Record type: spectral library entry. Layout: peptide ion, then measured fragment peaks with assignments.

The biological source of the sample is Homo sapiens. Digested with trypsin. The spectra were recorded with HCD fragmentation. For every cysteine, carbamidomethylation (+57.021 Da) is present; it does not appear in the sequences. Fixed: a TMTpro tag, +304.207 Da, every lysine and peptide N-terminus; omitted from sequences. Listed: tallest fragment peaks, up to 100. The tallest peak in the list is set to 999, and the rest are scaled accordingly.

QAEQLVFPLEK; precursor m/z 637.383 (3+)
```text
[110.071]=27
[120.081]=330 [Imm-F]
[136.075]=130
[155.081]=54
[159.091]=20
[159.113]=17
[175.119]=32
[183.149]=254 [int PL-CO]
[185.165]=18
[197.128]=11
[201.087]=49 [int AE]
[211.144]=112 [int PL]
[214.154]=15 [int QL-CO]
[217.132]=37 [int FP-CO]
[227.751]=14
[230.171]=57
[232.178]=13
[233.180]=25
[240.097]=40 [int EQ-H2O]
[242.150]=13 [int QL]
[245.128]=47 [int FP]
[252.659]=36
[258.108]=36 [int EQ]
[302.149]=29
[303.183]=17
[305.215]=72 [cleaved tag]
[317.180]=194
[325.694]=62
[329.145]=21 [int AEQ]
[331.196]=14
[340.184]=29 [int PLE]
[372.203]=11
[381.210]=133
[388.289]=36
[392.247]=16
[395.754]=157 [y4(2+)]
[402.245]=53
[405.278]=14 [a1]
[433.274]=227 [b1]
[437.752]=87
[450.319]=12
[451.321]=342 [y1]
[469.288]=40 [y5(2+)]
[476.317]=16 [a2]
[479.279]=47
[487.289]=30 [b2-NH3]
[504.311]=275 [b2]
[517.271]=13
[534.284]=35
[550.390]=15
[562.352]=54 [y2-H2O]
[564.366]=16
[575.350]=24
[579.359]=17
[580.363]=430 [y2]
[588.308]=35
[592.363]=53
[605.357]=30 [a3]
[632.354]=14
[633.353]=383 [b3]
[646.385]=16
[650.380]=45
[651.394]=17
[661.384]=106
[679.395]=107
[693.447]=256 [y3]
[697.335]=36
[701.392]=25
[702.395]=27
[733.415]=82 [a4]
[743.403]=13 [b4-H2O]
[750.471]=11
[760.399]=29
[761.411]=999 [b4]
[772.489]=16 [y4-H2O]
[778.465]=23
[779.467]=27
[789.496]=18
[790.499]=519 [y4]
[810.426]=24
[830.510]=18
[833.431]=12
[846.501]=73 [a5]
[848.452]=11
[849.465]=20
[857.476]=17 [b5-NH3]
[873.498]=15
[874.495]=484 [b5]
[905.483]=21
[906.486]=46
[927.475]=12
[937.568]=120 [y5]
[945.573]=26 [a6]
[973.563]=179 [b6]
[1002.535]=51
[1003.538]=127
[1092.639]=12 [a7]
[1114.572]=13
[1115.573]=15
[1120.632]=31 [b7]
```
How sure: 99%

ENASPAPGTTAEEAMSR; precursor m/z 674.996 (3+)
```text
[110.071]=139
[112.087]=50 [Imm-R-NH3]
[136.076]=37
[141.102]=175 [int PA-CO]
[155.081]=329 [int PG]
[157.097]=59 [int SP-CO]
[158.092]=59 [y1-NH3]
[169.097]=126 [int PA]
[173.092]=48 [int TA]
[175.119]=262 [y1]
[185.092]=112 [int SP]
[201.087]=32 [int AE]
[209.094]=40
[212.103]=53
[227.757]=53
[228.134]=56
[230.172]=56
[233.181]=45
[238.119]=101 [int ASP-H2O]
[245.125]=43 [y2-NH3]
[256.129]=183 [int ASP]
[262.151]=120 [y2]
[274.653]=44
[289.162]=41
[295.141]=39
[305.217]=116
[310.174]=37
[321.154]=35
[327.165]=116 [int ASPA]
[330.129]=38 [int AEE]
[336.171]=96
[339.166]=87
[344.684]=168
[353.689]=58
[357.176]=35 [int PGTT]
[392.192]=33
[393.191]=44 [y3]
[410.202]=55
[420.242]=33
[434.258]=299 [b1]
[451.323]=86
[461.305]=34
[464.228]=226 [y4]
[480.217]=33
[517.732]=38 [y10-H2O(2+)]
[520.306]=49 [a2]
[534.325]=33
[547.298]=50
[548.300]=556 [b2]
[557.255]=109 [int PGTTAE]
[562.314]=272
[566.258]=165 [y11-H2O(2+)]
[575.264]=175 [y11(2+)]
[576.335]=38
[591.344]=148 [a3]
[593.269]=273 [y5]
[615.389]=37
[619.337]=630 [b3]
[647.407]=84
[657.355]=42
[657.425]=101
[671.334]=32
[678.376]=185 [a4]
[686.303]=42
[688.359]=700 [b4-H2O]
[704.301]=45 [y6-H2O]
[705.372]=64
[706.369]=947 [b4]
[722.313]=346 [y6]
[749.396]=33
[750.407]=46
[757.336]=47
[764.372]=46
[785.412]=40 [b5-H2O]
[793.349]=436 [y7]
[793.433]=39
[803.425]=43 [b5]
[846.468]=187 [a6]
[857.439]=44 [b6-NH3]
[874.459]=406 [b6]
[894.396]=327 [y8]
[945.456]=46
[947.458]=50
[995.443]=186 [y9]
[1022.459]=32
[1034.460]=134 [y10-H2O]
[1052.464]=411 [y10]
[1087.482]=43
[1113.500]=35
[1114.478]=32
[1131.503]=141 [y11-H2O]
[1149.518]=999 [y11]
[1187.603]=97
[1188.598]=132
[1191.610]=71
[1192.605]=77
[1193.615]=79
[1194.612]=93
[1220.562]=88 [y12]
[1317.604]=157 [y13]
```
How sure: 99%